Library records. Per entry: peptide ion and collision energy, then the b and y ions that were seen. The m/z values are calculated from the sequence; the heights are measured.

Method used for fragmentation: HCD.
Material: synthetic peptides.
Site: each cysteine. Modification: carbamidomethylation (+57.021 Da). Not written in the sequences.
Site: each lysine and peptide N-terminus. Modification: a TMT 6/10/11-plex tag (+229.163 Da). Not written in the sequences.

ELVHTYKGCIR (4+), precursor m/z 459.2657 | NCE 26
```text
175.119, 5 <y1>
354.716, 28 <b4^2>
359.213, 5 <b1>
376.213, 1 <y7^3>
405.240, 12 <b5^2>
421.899, 30 <y8^3>
431.760, 12 <y5^2>
443.936, 5 <b7^3>
462.943, 1 <b8^3>
472.297, 22 <b2>
492.617, 2 <y10^3>
505.255, 4 <y4>
513.292, 38 <y6^2>
516.287, 4 <b9^3>
553.981, 6 <b10^3>
563.816, 100 <y7^2>
571.365, 51 <b3>
632.345, 19 <y8^2>
708.424, 2 <b4>
```

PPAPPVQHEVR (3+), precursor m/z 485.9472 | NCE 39
```text
175.119, 8 <y1>
270.648, 5 <y4^2>
274.187, 13 <y2>
327.223, 6 <b1>
403.230, 5 <y3>
424.276, 2 <b2>
432.738, 6 <y7^2>
481.264, 10 <y8^2>
495.313, 100 <b3>
540.289, 15 <y4>
668.347, 16 <y5>
767.416, 7 <y6>
788.487, 3 <b6>
864.469, 17 <y7>
916.545, 1 <b7>
961.521, 2 <y8>
```

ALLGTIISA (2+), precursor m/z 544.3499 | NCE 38
```text
177.087, 34 <y2>
290.171, 3 <y3>
301.207, 6 <b1>
414.291, 14 <b2>
527.375, 14 <b3>
584.397, 22 <b4>
685.445, 100 <b5>
798.529, 49 <b6>
911.613, 6 <b7>
```

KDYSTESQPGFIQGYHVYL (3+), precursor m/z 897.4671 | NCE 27
```text
351.731, 20 <b2^2>
433.263, 6 <b3^2>
531.293, 15 <y4>
591.824, 14 <b6^2>
635.340, 18 <b7^2>
647.335, 14 <y11^2>
699.369, 100 <b8^2>
751.377, 10 <y6>
776.406, 18 <b10^2>
849.941, 30 <b11^2>
879.436, 8 <y7>
906.483, 24 <b12^2>
970.512, 11 <b13^2>
999.023, 15 <b14^2>
1080.554, 25 <b15^2>
1293.663, 23 <y11>
1397.731, 11 <b8>
```

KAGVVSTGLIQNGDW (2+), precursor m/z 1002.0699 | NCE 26
```text
205.097, 6 <y1>
320.124, 4 <y2>
377.146, 2 <y3>
491.188, 9 <y4>
551.355, 3 <b7^2>
579.866, 8 <b8^2>
587.428, 7 <b1>
619.247, 28 <y5>
636.408, 39 <b9^2>
658.465, 4 <b2>
692.950, 46 <b10^2>
715.487, 1 <b3>
732.331, 9 <y6>
756.979, 56 <b11^2>
814.001, 40 <b12^2>
842.512, 24 <b13^2>
845.415, 1 <y7>
900.025, 100 <b14^2>
902.437, 4 <y8>
913.624, 18 <b5>
1000.656, 8 <b6>
1090.516, 5 <y10>
1101.703, 5 <b7>
1158.725, 3 <b8>
1189.585, 1 <y11>
1271.809, 13 <b9>
1384.893, 18 <b10>
1512.951, 3 <b11>
```

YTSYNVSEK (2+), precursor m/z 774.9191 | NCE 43
```text
376.276, 85 <y1>
393.234, 100 <b1>
494.281, 58 <b2>
505.318, 28 <y2>
581.313, 55 <b3>
592.350, 64 <y3>
691.419, 23 <y4>
744.377, 32 <b4>
805.462, 18 <y5>
858.419, 65 <b5>
957.488, 15 <b6>
968.525, 8 <y6>
1044.520, 9 <b7>
1055.557, 9 <y7>
1156.605, 10 <y8>
1173.562, 5 <b8>
```